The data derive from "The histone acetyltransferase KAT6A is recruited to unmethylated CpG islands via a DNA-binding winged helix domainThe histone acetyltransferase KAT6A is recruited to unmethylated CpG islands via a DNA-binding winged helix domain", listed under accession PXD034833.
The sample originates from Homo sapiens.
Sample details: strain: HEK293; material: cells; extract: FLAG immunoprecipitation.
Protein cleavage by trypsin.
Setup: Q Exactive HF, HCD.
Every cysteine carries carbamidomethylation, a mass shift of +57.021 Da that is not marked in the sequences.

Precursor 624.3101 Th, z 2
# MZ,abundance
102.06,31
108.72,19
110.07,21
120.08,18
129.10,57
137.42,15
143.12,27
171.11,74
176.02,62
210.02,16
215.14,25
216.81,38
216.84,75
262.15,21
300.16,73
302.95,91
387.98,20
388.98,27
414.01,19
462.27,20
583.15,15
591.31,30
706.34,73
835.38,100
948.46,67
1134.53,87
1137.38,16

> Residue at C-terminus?
Arginine, R.

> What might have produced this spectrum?
IGELEDESLSR, confident

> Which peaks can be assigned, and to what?
y7 at 835.38; y10 at 1134.53; b2 at 171.11; y6 at 706.34; b3 at 300.16; y8 at 948.46; E immonium at 102.06; y5 at 591.31; a2 at 143.12; y2 at 262.15; y4 at 462.27